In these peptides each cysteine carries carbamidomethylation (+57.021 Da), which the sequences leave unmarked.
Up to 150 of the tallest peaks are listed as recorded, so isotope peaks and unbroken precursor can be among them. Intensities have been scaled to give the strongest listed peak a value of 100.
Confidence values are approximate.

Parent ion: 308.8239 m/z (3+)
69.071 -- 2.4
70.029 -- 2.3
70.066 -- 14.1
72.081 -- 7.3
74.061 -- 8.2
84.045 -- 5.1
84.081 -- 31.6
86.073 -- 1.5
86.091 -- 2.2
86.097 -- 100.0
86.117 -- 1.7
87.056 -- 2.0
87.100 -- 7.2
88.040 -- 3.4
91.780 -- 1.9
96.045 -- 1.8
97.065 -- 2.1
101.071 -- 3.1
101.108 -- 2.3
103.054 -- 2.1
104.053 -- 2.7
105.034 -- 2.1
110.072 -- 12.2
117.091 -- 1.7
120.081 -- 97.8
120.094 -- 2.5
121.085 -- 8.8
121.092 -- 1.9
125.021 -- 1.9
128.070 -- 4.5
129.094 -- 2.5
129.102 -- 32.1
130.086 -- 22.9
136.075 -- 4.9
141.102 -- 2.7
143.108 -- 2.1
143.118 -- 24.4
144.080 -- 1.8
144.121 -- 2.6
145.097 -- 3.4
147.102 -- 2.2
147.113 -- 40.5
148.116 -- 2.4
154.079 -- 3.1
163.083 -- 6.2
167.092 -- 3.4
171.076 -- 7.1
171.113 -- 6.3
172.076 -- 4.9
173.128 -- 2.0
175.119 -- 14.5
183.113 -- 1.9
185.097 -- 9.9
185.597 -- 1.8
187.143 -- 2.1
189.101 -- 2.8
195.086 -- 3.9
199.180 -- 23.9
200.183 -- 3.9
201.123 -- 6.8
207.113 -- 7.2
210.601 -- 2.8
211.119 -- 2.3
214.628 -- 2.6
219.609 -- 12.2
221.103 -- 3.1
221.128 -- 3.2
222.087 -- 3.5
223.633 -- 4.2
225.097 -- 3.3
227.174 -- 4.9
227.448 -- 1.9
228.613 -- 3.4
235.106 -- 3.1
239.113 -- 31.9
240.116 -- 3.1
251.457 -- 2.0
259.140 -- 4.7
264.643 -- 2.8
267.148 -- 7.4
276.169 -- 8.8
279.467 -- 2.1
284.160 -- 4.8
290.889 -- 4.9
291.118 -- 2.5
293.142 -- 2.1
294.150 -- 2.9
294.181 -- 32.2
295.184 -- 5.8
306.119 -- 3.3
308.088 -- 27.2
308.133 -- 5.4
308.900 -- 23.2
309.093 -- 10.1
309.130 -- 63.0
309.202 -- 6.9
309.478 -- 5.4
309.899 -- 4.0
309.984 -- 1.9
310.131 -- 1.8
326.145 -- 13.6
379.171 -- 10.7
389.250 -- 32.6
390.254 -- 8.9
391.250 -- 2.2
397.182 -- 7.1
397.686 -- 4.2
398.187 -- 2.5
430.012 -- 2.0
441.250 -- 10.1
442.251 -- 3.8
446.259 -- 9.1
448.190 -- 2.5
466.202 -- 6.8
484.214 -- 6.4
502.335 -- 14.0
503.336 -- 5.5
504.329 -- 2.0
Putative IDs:
* THSASFFK | confident
Theoretical neutral mass: 923.4501 Da
Precursor error: -0.3 ppm
Matched intensity: 39%
Backbone bonds with an ion: 6 of 7
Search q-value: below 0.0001
Observed mass: 923.450 Da
Residues whose order the peaks leave open: T1-H2
Fragment assignments:
- y1, 147.11
- y1^2, 74.06
- y2, 294.18
- y3, 441.25
- y3^2, 221.13
- y4^2, 264.64
- b2, 239.11
- b3, 326.15
- b4, 397.18
- b5, 484.21
- y1-H2O, 129.10
- y1-NH3, 130.09
- y2-H2O, 276.17
- b2-H2O, 221.10
- b4-H2O, 379.17
- b5-H2O, 466.20
- a2, 211.12
- immonium K-NH3, 84.08
- immonium K, 101.11
- immonium H, 110.07
- immonium F, 120.08
- immonium F+i, 121.09
- y1+i, 148.12
- b2+i, 240.12
- y2+i, 295.18
- b4+i, 398.19
- y3+i, 442.25

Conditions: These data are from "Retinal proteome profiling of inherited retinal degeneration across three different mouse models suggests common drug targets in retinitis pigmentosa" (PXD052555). Biological source: Mus musculus. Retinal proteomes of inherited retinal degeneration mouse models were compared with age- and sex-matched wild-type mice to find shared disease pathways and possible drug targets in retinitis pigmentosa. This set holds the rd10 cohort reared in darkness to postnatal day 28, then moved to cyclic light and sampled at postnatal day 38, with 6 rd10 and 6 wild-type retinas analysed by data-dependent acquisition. Sample details: material: retina; genotype: wild type; health: healthy; time: postnatal day 38; setting: dark rearing to postnatal day 28, then cyclic light rearing for 9 days; sex: female. The proteins underwent trypsin digestion. Fragmentation by HCD; spectra measured on Q Exactive.